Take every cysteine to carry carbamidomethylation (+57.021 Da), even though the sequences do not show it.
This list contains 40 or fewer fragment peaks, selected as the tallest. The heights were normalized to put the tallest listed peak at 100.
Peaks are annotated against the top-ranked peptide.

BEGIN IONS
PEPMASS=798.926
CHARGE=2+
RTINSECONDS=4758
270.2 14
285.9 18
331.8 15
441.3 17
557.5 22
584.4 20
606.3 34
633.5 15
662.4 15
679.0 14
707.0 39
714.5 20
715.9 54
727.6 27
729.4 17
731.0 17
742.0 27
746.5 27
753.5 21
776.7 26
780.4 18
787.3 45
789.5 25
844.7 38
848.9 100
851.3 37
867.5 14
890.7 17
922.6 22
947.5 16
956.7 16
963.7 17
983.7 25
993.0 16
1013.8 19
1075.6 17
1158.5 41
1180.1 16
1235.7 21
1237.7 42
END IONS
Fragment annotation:
  606.3 y5
  753.5 y6
  1013.8 y8
  707.0 y12^2+
  584.4 b6
  844.7 b8
  270.2 a3
  963.7 a9
Proposed peptides:
1. ALISQALFFNESTR - 0.90
Modified residues: none
Share of listed intensity explained: 20%
Backbone bonds with an ion: 4 of 13
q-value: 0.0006
Observed mass: 1595.837 Da
Stretches of unproven order: A1-L2, I3-A6, L7-F8, N10-R14

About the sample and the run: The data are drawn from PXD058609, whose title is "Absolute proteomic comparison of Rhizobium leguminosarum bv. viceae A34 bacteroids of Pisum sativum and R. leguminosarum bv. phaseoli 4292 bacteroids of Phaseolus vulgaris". Bacteroid proteomes of near isogenic Rhizobium leguminosarum strains were compared between pea nodules (bv. viciae A34) and common bean nodules (bv. phaseoli 4292). Absolute protein abundance was measured with a Hi3 spike-in standard, using three biological replicates each run three times. The sample was digested using trypsin. Mass spectrometer LTQ Orbitrap, fragmentation CID. Fragment m/z values are accurate only to about 0.5.